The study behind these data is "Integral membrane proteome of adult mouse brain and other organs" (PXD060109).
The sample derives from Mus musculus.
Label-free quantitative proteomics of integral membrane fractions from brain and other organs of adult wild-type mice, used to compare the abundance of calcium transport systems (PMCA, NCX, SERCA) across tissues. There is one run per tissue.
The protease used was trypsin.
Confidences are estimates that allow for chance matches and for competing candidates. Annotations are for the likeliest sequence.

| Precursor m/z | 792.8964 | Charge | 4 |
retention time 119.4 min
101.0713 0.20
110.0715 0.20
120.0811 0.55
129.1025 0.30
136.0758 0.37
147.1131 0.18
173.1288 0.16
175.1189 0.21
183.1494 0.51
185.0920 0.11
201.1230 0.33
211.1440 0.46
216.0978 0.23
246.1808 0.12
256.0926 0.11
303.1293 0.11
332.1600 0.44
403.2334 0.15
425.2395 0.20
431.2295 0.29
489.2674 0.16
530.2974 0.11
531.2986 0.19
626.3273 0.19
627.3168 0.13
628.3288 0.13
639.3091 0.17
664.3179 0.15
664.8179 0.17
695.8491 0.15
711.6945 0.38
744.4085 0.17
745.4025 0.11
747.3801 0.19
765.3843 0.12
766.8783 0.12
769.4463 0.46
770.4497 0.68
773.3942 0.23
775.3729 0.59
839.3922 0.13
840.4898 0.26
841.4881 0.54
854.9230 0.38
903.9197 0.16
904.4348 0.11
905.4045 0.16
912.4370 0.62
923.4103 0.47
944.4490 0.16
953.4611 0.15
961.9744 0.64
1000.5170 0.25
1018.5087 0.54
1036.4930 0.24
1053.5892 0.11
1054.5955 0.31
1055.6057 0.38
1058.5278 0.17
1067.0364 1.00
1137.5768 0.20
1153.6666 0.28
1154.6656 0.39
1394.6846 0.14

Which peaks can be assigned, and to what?
imm(Q) at 101.0713, imm(H) at 110.0715, imm(F) at 120.0811, y1-H2O at 129.1025, y1 at 147.1131, a2 at 173.1288, int(LP-CO) at 183.1494, b2 at 201.1230, int(LP) at 211.1440, int(SQ) at 216.0978, y2 at 246.1808, int(SSQ) at 303.1293, int(PLVD) at 425.2395, y4 at 489.2674, y5 at 626.3273, y18+++ at 711.6945, y12++ at 747.3801, y6 at 773.3942, y14++ at 854.9230, y15-NH3++ at 903.9197, b9-H2O at 905.4045, y15++ at 912.4370, b9 at 923.4103, y16-NH3++ at 953.4611, y16++ at 961.9744, y8 at 1000.5170, y17++ at 1018.5087, b10 at 1036.4930, y18-NH3++ at 1058.5278, y18++ at 1067.0364, y9 at 1137.5768, y11 at 1394.6846

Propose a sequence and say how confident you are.
LSSQSFGTDLPLVDSQVEQHNIFHNEVK
Probability correct: 0.99
Likely co-fragmented peptide: SPFVVNVAPPLDLSK/2 at m/z 791.95, with b2 at 185.0920, b3 at 332.1600, b4 at 431.2295, b5 at 530.2974, y7 at 769.4463, y10 at 1053.5892